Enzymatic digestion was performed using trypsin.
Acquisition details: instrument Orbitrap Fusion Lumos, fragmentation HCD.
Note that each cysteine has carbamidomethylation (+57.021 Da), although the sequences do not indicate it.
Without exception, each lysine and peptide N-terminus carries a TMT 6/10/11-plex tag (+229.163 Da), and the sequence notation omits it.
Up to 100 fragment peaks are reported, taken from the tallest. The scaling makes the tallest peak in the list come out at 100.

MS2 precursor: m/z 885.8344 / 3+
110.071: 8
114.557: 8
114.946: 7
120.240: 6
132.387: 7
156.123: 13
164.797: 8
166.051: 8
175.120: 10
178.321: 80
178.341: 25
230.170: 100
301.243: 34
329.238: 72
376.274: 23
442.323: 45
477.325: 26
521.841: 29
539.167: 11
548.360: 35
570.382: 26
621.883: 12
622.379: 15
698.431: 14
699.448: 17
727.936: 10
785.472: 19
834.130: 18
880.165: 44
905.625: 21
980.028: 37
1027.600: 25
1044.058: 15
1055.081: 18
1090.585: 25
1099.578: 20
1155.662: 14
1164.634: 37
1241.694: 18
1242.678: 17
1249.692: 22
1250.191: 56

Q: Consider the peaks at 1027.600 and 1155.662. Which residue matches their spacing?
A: Gap 128.062: glutamine (Q), residue mass 128.059.

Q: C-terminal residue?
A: It is lysine (K).

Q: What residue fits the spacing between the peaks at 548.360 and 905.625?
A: The match is lysine (K) with a TMT 6/10/11-plex tag: gap 357.265, residue mass 357.258.

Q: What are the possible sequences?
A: VIQQSLEQEEAEHKATK - 99%

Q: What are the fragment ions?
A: immonium H 110.07, tag ion 230.17, a1 301.24, b1 329.24, y1 376.27, b2 442.32, y2 477.33, y5^2 521.84, y3 548.36, b3 570.38, y7^2 621.88, y7^2+i 622.38, b5 785.47, precursor-NH3^3 880.17, y4 905.63, b7 1027.60, b8 1155.66

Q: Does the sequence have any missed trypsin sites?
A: Total missed: 1 (after K14).

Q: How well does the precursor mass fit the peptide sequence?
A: Expected m/z 885.8355; deviation -1.3 ppm.